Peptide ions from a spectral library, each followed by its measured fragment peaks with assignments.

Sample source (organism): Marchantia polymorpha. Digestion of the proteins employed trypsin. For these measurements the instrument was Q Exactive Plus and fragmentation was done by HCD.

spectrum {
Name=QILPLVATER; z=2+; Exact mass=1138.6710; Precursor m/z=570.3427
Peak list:
[101.071,4.2] a1
[102.055,5.1] imm E
[104.053,7.2]
[110.071,2.3]
[120.081,11.1]
[129.065,4.9]
[129.102,12.5]
[130.086,3.2]
[136.075,9.6]
[141.065,4.3]
[143.117,2.0]
[147.113,5.6]
[152.070,2.4]
[157.133,2.2]
[158.092,11.2] y1-NH3
[169.133,2.9]
[173.128,2.4]
[175.119,15.6] y1
[183.113,1.9]
[183.149,10.3] internal LP-CO
[185.165,2.8]
[186.087,8.6]
[196.144,17.7]
[197.128,10.6]
[199.180,3.4] internal IL-CO
[201.123,7.2]
[211.144,9.6] internal LP
[214.086,2.7]
[214.154,35.5] a2
[215.139,2.1]
[219.148,1.9]
[224.139,19.5] b2-H2O
[225.123,4.1] b2-NH3
[227.175,1.9] internal IL
[229.117,5.5]
[242.149,30.3] b2
[295.110,3.2]
[310.212,3.2] internal PLV
[317.126,7.1]
[337.222,13.9] b3-H2O
[338.205,2.2] b3-NH3
[355.233,6.9] b3
[374.213,2.2]
[393.228,23.9] y7++
[405.209,3.4] y3
[432.257,3.0]
[435.259,3.6] b4-NH3
[449.768,3.9] y8++
[476.244,14.6] y4
[545.338,6.3]
[561.336,25.4] parent-H2O++
[575.314,19.4] y5
[582.283,2.1]
[658.424,5.9]
[659.426,7.0]
[688.398,9.4] y6
[768.422,2.1] y7-NH3
[785.449,100.0] y7
[797.382,2.0]
[821.481,6.0]
[822.489,14.9]
[898.534,37.7] y8
[910.464,2.4]
[953.529,8.2]
}
Match confidence: very high

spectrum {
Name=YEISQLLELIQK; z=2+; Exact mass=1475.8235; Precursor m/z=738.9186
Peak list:
[101.071,5.4] imm Q
[102.055,3.0] imm E
[119.072,2.5]
[120.081,4.8]
[129.102,5.6] y1-H2O
[130.086,4.6] y1-NH3
[136.075,46.2] imm Y
[147.112,11.4] y1
[173.128,2.4] internal IS-CO
[185.165,2.2]
[201.123,7.7] internal IS
[202.086,3.5]
[215.139,3.2] internal EI-CO
[216.098,5.7] internal SQ
[227.102,2.8]
[227.175,2.2] internal LL
[240.134,2.1]
[242.150,4.8] internal QL
[243.132,4.3] internal EI
[247.108,2.2]
[257.160,7.1] y2-H2O
[258.144,11.3] y2-NH3
[265.118,54.1] a2
[275.171,13.8] y2
[293.112,100.0] b2
[311.171,5.0] internal ISQ-H2O
[312.154,2.4]
[329.181,8.6] internal ISQ
[338.207,1.9] internal LLE-H2O
[356.217,6.9] internal LLE
[388.254,12.4] y3
[406.197,10.5] b3
[442.265,5.0] internal ISQL
[469.301,4.6] internal LLEL
[475.216,3.0] b4-H2O
[483.799,3.5] y8-H2O++
[493.228,3.1] b4
[501.338,14.9] y4
[553.298,3.7]
[571.308,5.6]
[582.385,2.8]
[597.359,2.8]
[603.277,2.2] b5-H2O
[612.371,2.0] y5-H2O
[621.284,3.3] b5
[630.381,16.7] y5
[632.339,2.8]
[666.385,4.3]
[667.368,2.6]
[684.392,9.8]
[710.438,2.2]
[734.370,3.1] b6
[743.466,28.6] y6
[797.472,7.1]
[856.550,22.8] y7
[967.584,5.9] y8-NH3
[976.495,2.0] b8
[984.606,10.4] y8
[1053.626,2.0] y9-H2O
[1054.620,4.0] y9-NH3
[1071.638,44.4] y9
[1089.562,1.9]
[1184.721,23.9] y10
[1313.751,2.7]
}
Match confidence: very high

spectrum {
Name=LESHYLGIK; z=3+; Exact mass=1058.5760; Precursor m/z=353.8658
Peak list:
[102.055,17.3] imm E
[110.072,41.4] imm H
[120.081,42.5]
[129.102,84.7] y1-H2O
[130.066,4.8]
[130.086,79.7] y1-NH3
[136.075,49.0] imm Y
[141.102,7.0]
[143.118,8.8]
[147.112,100.0] y1
[156.076,6.0]
[159.091,8.9]
[159.112,7.3] y3++
[171.076,6.2]
[173.128,5.8]
[175.119,17.7]
[177.102,6.3]
[183.149,6.9]
[187.107,6.3]
[189.086,6.8]
[197.103,9.0] internal SH-CO
[199.180,7.5]
[208.072,6.7]
[211.144,4.5]
[215.139,27.0] a2
[225.097,26.6] internal SH
[243.133,6.5] b2
[249.159,9.9] internal YL-CO
[260.196,17.3] y2
[262.139,7.2]
[277.155,8.3] internal YL
[301.128,6.1] internal HY
[304.162,10.2]
[308.134,8.7]
[317.218,27.5] y3
[318.118,5.2]
[334.174,11.6] internal YLG
[336.129,30.0]
[357.250,10.1]
[365.715,45.9] y6++
[385.255,4.6]
[388.160,8.3] internal SHY
[409.235,32.7] y7++
[425.275,6.3]
[430.301,23.1] y4
[464.264,4.9]
[464.747,53.2] y8-H2O++
[471.198,8.9]
[473.752,15.6] y8++
[489.207,5.2]
[490.239,5.6]
[499.188,16.6]
[502.296,4.9]
[517.202,8.3] internal ESHY
[519.308,8.3]
[558.264,9.9]
[584.312,4.7]
[593.369,36.1] y5
[606.345,12.8]
[612.275,9.6] b5-H2O
[630.286,5.3] b5
[669.299,25.9]
[687.310,14.4]
[730.420,7.9] y6
}
Match confidence: very high